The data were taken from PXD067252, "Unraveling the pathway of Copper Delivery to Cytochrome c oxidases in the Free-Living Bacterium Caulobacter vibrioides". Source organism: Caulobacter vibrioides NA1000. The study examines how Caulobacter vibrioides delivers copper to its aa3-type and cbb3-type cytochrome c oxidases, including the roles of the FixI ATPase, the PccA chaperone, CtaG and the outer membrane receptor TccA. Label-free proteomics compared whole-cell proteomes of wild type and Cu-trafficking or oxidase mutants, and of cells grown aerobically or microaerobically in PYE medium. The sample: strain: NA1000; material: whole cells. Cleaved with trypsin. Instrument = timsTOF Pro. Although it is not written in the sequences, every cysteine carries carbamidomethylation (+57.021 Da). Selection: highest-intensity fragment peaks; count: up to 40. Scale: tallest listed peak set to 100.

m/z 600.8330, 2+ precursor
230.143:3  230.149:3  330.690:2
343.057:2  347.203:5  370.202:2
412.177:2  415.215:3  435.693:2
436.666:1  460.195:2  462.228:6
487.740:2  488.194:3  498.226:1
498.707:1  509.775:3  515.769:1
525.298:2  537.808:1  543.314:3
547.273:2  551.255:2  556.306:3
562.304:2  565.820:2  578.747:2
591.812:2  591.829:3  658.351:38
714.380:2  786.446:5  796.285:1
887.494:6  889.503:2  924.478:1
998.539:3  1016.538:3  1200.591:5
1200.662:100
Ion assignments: 347.20 [y3 +ATR] | 462.23 [y4 +N(deam)] | 658.35 [y6 +PV] | 786.45 [y7 +K] | 887.49 [y8 +T] | 1016.54 [y9 +E] | 415.22 [b4] | 543.31 [b5 +K] | 556.31 [y10-H2O++] | 525.30 [b5-H2O] | 591.83 [p-H2O++] | 1200.66 [p]
Likeliest peptide: ALETKPVN(deam)ATR 99%
PTMs: deamidation on N8
Theoretical neutral mass: 1199.6510 Da
Mass error: +0.4 ppm
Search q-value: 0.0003
Taxon: Caulobacter vibrioides
Neutral mass: 1199.651 Da
Stretches of unproven order: A1-L2, P6-V7, A9-R11